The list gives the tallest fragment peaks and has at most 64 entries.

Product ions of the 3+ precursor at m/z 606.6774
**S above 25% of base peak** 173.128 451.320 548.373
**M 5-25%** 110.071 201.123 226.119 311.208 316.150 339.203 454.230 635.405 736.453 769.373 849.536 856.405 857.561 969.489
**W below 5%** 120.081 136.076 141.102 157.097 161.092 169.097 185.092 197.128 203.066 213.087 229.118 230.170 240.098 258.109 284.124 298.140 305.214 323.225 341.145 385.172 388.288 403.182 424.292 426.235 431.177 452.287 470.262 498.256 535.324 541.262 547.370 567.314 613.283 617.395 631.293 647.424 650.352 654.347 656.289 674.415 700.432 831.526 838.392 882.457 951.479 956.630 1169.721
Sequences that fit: {"SLDSLDPAGLLTSPK(+304.21)": 0.99}
Modified residues: a TMTpro tag on K15
Monoisotopic mass: 1817.0107 Da
Error: -0.2 ppm
Explained intensity: 78%
Taxon: Rattus norvegicus
Peak assignments: 451.320: y1, 548.373: y2, 635.405: y3, 736.453: y4, 849.536: y5, 201.123: b2, 316.150: b3, 403.182: b4, 631.293: b6, 856.405: b9, 969.489: b10, 617.395: y3-H2O, 831.526: y5-H2O, 1169.721: y9-H2O, 298.140: b3-H2O, 385.172: b4-H2O, 498.256: b5-H2O, 613.283: b6-H2O, 838.392: b9-H2O, 951.479: b10-H2O, 173.128: a2, 141.102: int PA-CO, 157.097: int SP-CO, 169.097: int PA, 185.092: int SP, 203.066: int DS, 213.087: int DP, 226.119: int PAG, 229.118: int LD, 284.124: int DPA, 339.203: int PAGL, 341.145: int DPAG, 431.177: int DSLD, 452.287: int PAGLL, 305.214: tag ion

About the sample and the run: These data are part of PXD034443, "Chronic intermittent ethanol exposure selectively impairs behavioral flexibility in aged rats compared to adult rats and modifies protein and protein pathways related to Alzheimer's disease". Sample: Rattus norvegicus. The proteins were cleaved with trypsin. The data come from Q Exactive HF.